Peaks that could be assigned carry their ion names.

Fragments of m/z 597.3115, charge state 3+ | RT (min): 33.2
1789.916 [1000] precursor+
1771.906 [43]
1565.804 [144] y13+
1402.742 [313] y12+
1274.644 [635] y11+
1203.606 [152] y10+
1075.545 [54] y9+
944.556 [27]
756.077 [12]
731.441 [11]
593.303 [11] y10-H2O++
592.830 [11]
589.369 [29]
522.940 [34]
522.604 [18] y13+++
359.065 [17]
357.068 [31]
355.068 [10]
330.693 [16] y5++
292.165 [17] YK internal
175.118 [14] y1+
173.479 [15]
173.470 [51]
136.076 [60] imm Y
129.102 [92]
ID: [Gln->pyro-Glu]-QIYKAQAQTDRESLR
Match confidence: high
Theoretical neutral mass: 1788.9119 Da
Share of listed intensity explained: 86%
Backbone bonds with an ion: 7 of 14
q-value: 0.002
Protein match: HLA class I histocompatibility antigen, B alpha chain (HLA-B, P01889)

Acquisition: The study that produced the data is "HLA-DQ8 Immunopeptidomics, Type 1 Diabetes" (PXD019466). Sample from Homo sapiens. Recorded for this sample: material: B lymphoblastoid cells (EBV-transformed), HLA-DQ8 immunopurified peptides; extract: anti-HLA-DQ immunoaffinity, acid elution. Take into account that no protease digestion was applied to these peptides. The data come from Orbitrap Fusion.